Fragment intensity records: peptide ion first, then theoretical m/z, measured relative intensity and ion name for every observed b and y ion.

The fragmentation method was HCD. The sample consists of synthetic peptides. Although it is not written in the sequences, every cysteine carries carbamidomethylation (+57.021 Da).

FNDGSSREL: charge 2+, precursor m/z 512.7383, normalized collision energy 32
mz=763.358 int=100 <y7>
mz=648.331 int=76 <y6>
mz=877.401 int=47 <y8>
mz=504.278 int=28 <y4>
mz=591.310 int=26 <y5>
mz=262.119 int=19 <b2>
mz=132.102 int=8 <y1>
mz=417.246 int=8 <y3>
mz=377.146 int=5 <b3>

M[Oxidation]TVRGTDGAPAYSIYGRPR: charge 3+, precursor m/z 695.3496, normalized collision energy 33
mz=654.346 int=100 <y12^2>
mz=905.415 int=80 <b9>
mz=590.317 int=53 <y10^2>
mz=648.358 int=47 <y5>
mz=175.119 int=46 <y1>
mz=790.894 int=39 <y15^2>
mz=848.474 int=35 <y7>
mz=662.329 int=29 <b6>
mz=777.356 int=26 <b7>
mz=506.272 int=25 <y8^2>
mz=272.172 int=22 <y2>
mz=1073.504 int=22 <b11>
mz=761.442 int=17 <y6>
mz=424.741 int=17 <y7^2>
mz=485.294 int=17 <y4>
mz=381.224 int=15 <y6^2>
mz=1011.537 int=14 <y8>
mz=501.737 int=12 <b10^2>
mz=834.377 int=10 <b8>

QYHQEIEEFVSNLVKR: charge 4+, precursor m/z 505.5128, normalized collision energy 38
mz=716.441 int=100 <y6>
mz=175.119 int=44 <y1>
mz=402.282 int=33 <y3>
mz=629.409 int=27 <y5>
mz=815.510 int=26 <y7>
mz=515.366 int=26 <y4>
mz=358.724 int=23 <y6^2>
mz=429.188 int=21 <b3>
mz=303.214 int=21 <y2>
mz=408.259 int=15 <y7^2>
mz=686.289 int=14 <b5>
mz=962.578 int=11 <y8>
mz=481.793 int=8 <y8^2>
mz=315.208 int=6 <y5^2>
mz=343.648 int=5 <b5^2>
mz=557.247 int=4 <b4>
mz=799.373 int=4 <b6>
mz=1057.458 int=3 <b8>
mz=258.187 int=3 <y4^2>
mz=546.314 int=1 <y9^2>
mz=928.416 int=1 <b7>
mz=1220.663 int=1 <y10>
mz=1091.621 int=1 <y9>

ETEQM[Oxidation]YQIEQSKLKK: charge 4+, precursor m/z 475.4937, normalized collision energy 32
mz=487.306 int=100 <y8^2>
mz=147.113 int=82 <y1>
mz=632.867 int=50 <y10^2>
mz=430.764 int=45 <y7^2>
mz=731.477 int=37 <y6>
mz=860.520 int=34 <y7>
mz=551.335 int=32 <y9^2>
mz=275.208 int=31 <y2>
mz=488.199 int=25 <b4>
mz=603.419 int=23 <y5>
mz=635.234 int=22 <b5>
mz=388.292 int=20 <y3>
mz=366.242 int=14 <y6^2>
mz=973.604 int=12 <y8>
mz=231.098 int=11 <b2>

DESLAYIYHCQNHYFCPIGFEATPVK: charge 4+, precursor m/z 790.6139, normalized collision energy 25
mz=848.451 int=100 <y8>
mz=1051.430 int=84 <b16^2>
mz=972.460 int=65 <y24^3>
mz=905.754 int=45 <y22^3>
mz=245.077 int=35 <b2>
mz=882.075 int=19 <y21^3>
mz=644.361 int=18 <y6>
mz=1185.009 int=16 <b19^2>
mz=343.234 int=16 <y3>
mz=1058.588 int=15 <y10>
mz=332.109 int=14 <b3>
mz=515.319 int=13 <y5>
mz=396.219 int=12 <y7^2>
mz=943.449 int=12 <y23^3>
mz=1034.474 int=10 <y17^2>
mz=971.415 int=10 <b15^2>
mz=1184.536 int=9 <y19^2>
mz=529.798 int=6 <y10^2>
mz=1156.499 int=4 <b18^2>
mz=1365.687 int=4 <y12>
mz=444.282 int=3 <y4>
mz=147.113 int=2 <y1>

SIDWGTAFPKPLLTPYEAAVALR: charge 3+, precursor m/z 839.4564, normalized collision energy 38
mz=989.541 int=100 <y9>
mz=1413.810 int=48 <y13>
mz=600.383 int=42 <y6>
mz=729.425 int=41 <y7>
mz=892.489 int=32 <y8>
mz=1090.589 int=24 <y10>
mz=316.150 int=23 <b3>
mz=175.119 int=21 <y1>
mz=201.123 int=19 <b2>
mz=529.346 int=17 <y5>
mz=1638.958 int=11 <y15>
mz=458.309 int=11 <y4>
mz=495.274 int=11 <y9^2>
mz=1203.673 int=10 <y11>
mz=359.240 int=10 <y3>
mz=1316.757 int=5 <y12>
mz=731.336 int=5 <b7>
mz=707.409 int=4 <y13^2>
mz=288.203 int=4 <y2>
mz=771.456 int=4 <y14^2>
mz=502.230 int=3 <b4>
mz=1541.905 int=3 <y14>
mz=559.251 int=3 <b5>
mz=545.798 int=3 <y10^2>
mz=819.983 int=3 <y15^2>
mz=878.404 int=3 <b8>
mz=1008.070 int=2 <y19^2>
mz=660.299 int=2 <b6>

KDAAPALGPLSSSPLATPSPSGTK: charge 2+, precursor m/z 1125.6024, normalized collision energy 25
mz=673.352 int=100 <y7>
mz=667.377 int=83 <b7>
mz=933.004 int=73 <y20^2>
mz=386.203 int=44 <b4>
mz=1583.828 int=42 <y17>
mz=774.399 int=41 <y8>
mz=724.399 int=40 <b8>
mz=489.267 int=37 <y5>
mz=1055.573 int=30 <y11>
mz=1526.806 int=26 <y16>
mz=1577.853 int=21 <b17>
mz=554.293 int=20 <b6>
mz=1229.637 int=15 <y13>
mz=1195.632 int=15 <b13>
mz=1865.001 int=15 <y20>
mz=845.436 int=14 <y9>
mz=1142.605 int=13 <y12>
mz=1316.669 int=13 <y14>
mz=1108.600 int=13 <b12>
mz=244.129 int=13 <b2>
mz=1476.806 int=12 <b16>
mz=934.536 int=11 <b10>
mz=1021.568 int=10 <b11>
mz=315.166 int=10 <b3>
mz=968.523 int=9 <y21^2>
mz=1696.912 int=9 <y18>
mz=1004.042 int=8 <y22^2>
mz=1405.769 int=6 <b15>
mz=1052.550 int=5 <b23^2>
mz=1761.938 int=5 <b19>
mz=576.299 int=5 <y6>
mz=792.417 int=4 <y17^2>
mz=305.182 int=4 <y3>
mz=483.256 int=4 <b5>
mz=1061.555 int=3 <y23^2>
mz=248.160 int=3 <y2>
mz=1767.949 int=3 <y19>
mz=763.907 int=3 <y16^2>
mz=821.452 int=2 <b9>

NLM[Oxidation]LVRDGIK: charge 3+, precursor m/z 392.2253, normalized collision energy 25
mz=474.271 int=100 <y8^2>
mz=400.753 int=44 <y7^2>
mz=530.813 int=37 <y9^2>
mz=147.113 int=27 <y1>
mz=317.218 int=19 <y3>
mz=159.113 int=13 <y3^2>
mz=344.211 int=12 <y6^2>
mz=228.134 int=9 <b2>
mz=294.677 int=8 <y5^2>
mz=687.415 int=6 <y6>
mz=800.499 int=5 <y7>
mz=588.346 int=4 <y5>
mz=432.245 int=3 <y4>
mz=375.170 int=2 <b3>
mz=260.197 int=2 <y2>
mz=458.239 int=1 <b8^2>
mz=915.472 int=1 <b8>
mz=216.626 int=1 <y4^2>

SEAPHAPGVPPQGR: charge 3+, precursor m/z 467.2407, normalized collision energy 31
mz=710.394 int=100 <y7>
mz=457.252 int=55 <y4>
mz=355.701 int=32 <y7^2>
mz=345.664 int=24 <b7^2>
mz=508.275 int=19 <y10^2>
mz=229.130 int=11 <y4^2>
mz=593.268 int=11 <b6>
mz=385.172 int=11 <b4>
mz=175.119 int=10 <y1>
mz=690.321 int=8 <b7>
mz=522.231 int=6 <b5>
mz=217.082 int=6 <b2>
mz=554.305 int=6 <y5>
mz=277.656 int=6 <y5^2>
mz=360.199 int=4 <y3>
mz=846.410 int=4 <b9>
mz=472.235 int=3 <b10^2>
mz=943.463 int=2 <b10>

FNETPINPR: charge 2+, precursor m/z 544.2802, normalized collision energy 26
mz=596.352 int=100 <y5>
mz=826.442 int=42 <y7>
mz=697.399 int=35 <y6>
mz=262.119 int=31 <b2>
mz=391.161 int=15 <b3>
mz=492.209 int=14 <b4>
mz=272.172 int=9 <y2>
mz=940.485 int=7 <y8>
mz=298.679 int=6 <y5^2>
mz=386.215 int=6 <y3>
mz=470.746 int=3 <y8^2>
mz=499.299 int=2 <y4>
mz=816.389 int=2 <b7>
mz=349.203 int=1 <y6^2>
mz=175.119 int=1 <y1>

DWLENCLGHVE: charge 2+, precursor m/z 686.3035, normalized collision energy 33
mz=302.114 int=100 <b2>
mz=441.209 int=27 <y4>
mz=957.409 int=24 <y8>
mz=384.188 int=22 <y3>
mz=828.367 int=20 <y7>
mz=1070.494 int=18 <y9>
mz=415.198 int=10 <b3>
mz=714.324 int=9 <y6>
mz=554.293 int=9 <y5>
mz=148.060 int=8 <y1>
mz=247.129 int=4 <y2>
mz=544.240 int=2 <b4>
mz=535.750 int=1 <y9^2>
mz=818.314 int=1 <b6>
mz=658.283 int=1 <b5>
mz=414.687 int=1 <y7^2>
mz=1125.478 int=1 <b9>

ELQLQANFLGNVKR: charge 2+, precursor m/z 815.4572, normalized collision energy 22
mz=694.394 int=100 <y12^2>
mz=1018.579 int=100 <y9>
mz=1146.638 int=78 <y10>
mz=371.193 int=77 <b3>
mz=947.542 int=59 <y8>
mz=573.347 int=55 <y5>
mz=1259.722 int=48 <y11>
mz=630.365 int=40 <y11^2>
mz=175.119 int=35 <y1>
mz=750.936 int=34 <y13^2>
mz=484.277 int=34 <b4>
mz=833.499 int=31 <y7>
mz=686.431 int=28 <y6>
mz=612.335 int=25 <b5>
mz=683.372 int=24 <b6>
mz=303.214 int=21 <y2>
mz=1057.568 int=14 <b9>
mz=944.484 int=11 <b8>
mz=573.823 int=11 <y10^2>
mz=1327.700 int=9 <b12>
mz=516.325 int=9 <y4>
mz=243.134 int=8 <b2>
mz=402.282 int=8 <y3>
mz=1455.795 int=7 <b13>
mz=1387.781 int=7 <y12>

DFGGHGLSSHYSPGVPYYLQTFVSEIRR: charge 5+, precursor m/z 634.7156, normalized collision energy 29
mz=557.967 int=100 <y13^3>
mz=706.388 int=96 <y11^2>
mz=700.305 int=80 <b14^2>
mz=749.839 int=67 <b15^2>
mz=624.857 int=62 <y10^2>
mz=568.315 int=54 <y9^2>
mz=836.446 int=47 <y13^2>
mz=787.920 int=43 <y12^2>
mz=623.268 int=30 <b12^2>
mz=504.285 int=25 <y8^2>
mz=879.897 int=12 <b17^2>
mz=579.752 int=8 <b11^2>
mz=453.761 int=7 <y7^2>
mz=532.579 int=7 <b16^3>
mz=498.220 int=7 <b10^2>
mz=175.119 int=7 <y1>
mz=1245.528 int=7 <b12>
mz=798.365 int=5 <b16^2>
mz=1158.496 int=4 <b11>
mz=866.408 int=3 <b24^3>
mz=671.794 int=3 <b13^2>
mz=995.433 int=3 <b10>
mz=961.429 int=3 <b18^2>
mz=684.310 int=3 <b7>
mz=671.358 int=2 <y17^3>
mz=514.204 int=2 <b5>
mz=380.227 int=2 <y6^2>
mz=1498.671 int=2 <b15>
mz=829.420 int=2 <y21^3>
mz=660.379 int=2 <y5>
mz=416.907 int=2 <y10^3>
mz=444.304 int=2 <y3>
mz=263.103 int=2 <b2>
mz=222.656 int=2 <y3^2>
mz=571.226 int=1 <b6>
mz=330.693 int=1 <y5^2>